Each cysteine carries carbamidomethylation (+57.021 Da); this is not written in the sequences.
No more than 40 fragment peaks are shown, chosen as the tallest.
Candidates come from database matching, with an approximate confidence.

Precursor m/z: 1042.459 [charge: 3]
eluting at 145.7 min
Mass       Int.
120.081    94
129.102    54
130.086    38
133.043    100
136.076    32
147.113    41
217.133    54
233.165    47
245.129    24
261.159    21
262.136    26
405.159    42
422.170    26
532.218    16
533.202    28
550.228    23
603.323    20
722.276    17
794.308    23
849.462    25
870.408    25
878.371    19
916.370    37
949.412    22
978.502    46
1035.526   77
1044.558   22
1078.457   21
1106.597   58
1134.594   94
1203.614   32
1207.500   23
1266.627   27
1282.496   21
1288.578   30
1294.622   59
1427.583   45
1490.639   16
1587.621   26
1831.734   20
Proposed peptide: FLADRFVEGVCPFCGYEEARGDQCDK (very high, 99%)
Formula: C134H197N37O44S3; Species: Homo sapiens; Neutral mass: 3124.355 Da
Annotated peaks: 147.11 = y1 +K | 262.14 = y2 +D | 422.17 = y3 +C | 550.23 = y4 +Q | 722.28 = y6 +GD | 878.37 = y7 +R | 949.41 = y8 +A | 1078.46 = y9 +E | 1207.50 = y10 +E | 1427.58 = y12 +GY | 1587.62 = y13 +C | 794.31 = y13++ | 1831.73 = y15 +PF | 916.37 = y15++ | 261.16 = b2 +FL | 603.32 = b5 +ADR | 849.46 = b7 +FV | 978.50 = b8 +E | 1035.53 = b9 +G | 1134.59 = b10 +V | 1294.62 = b11 +C | 1288.58 = b22++ | 129.10 = y1-H2O | 130.09 = y1-NH3 | 532.22 = y4-H2O | 533.20 = y4-NH3 | 233.17 = a2 | 1106.60 = a10 | 1266.63 = a11 | 217.13 = internal PF-CO | 245.13 = internal PF | 405.16 = internal CPF | 120.08 = imm F | 133.04 = imm C(cam) | 136.08 = imm Y

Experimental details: The sample originates from Homo sapiens. Conditions of this sample: strain: ZR-75-1; material: cultured breast cancer cells; health: breast carcinoma cell line; method: label-free LC-MS/MS, Q Exactive. The digesting enzyme was trypsin. Note that fragmentation was by HCD.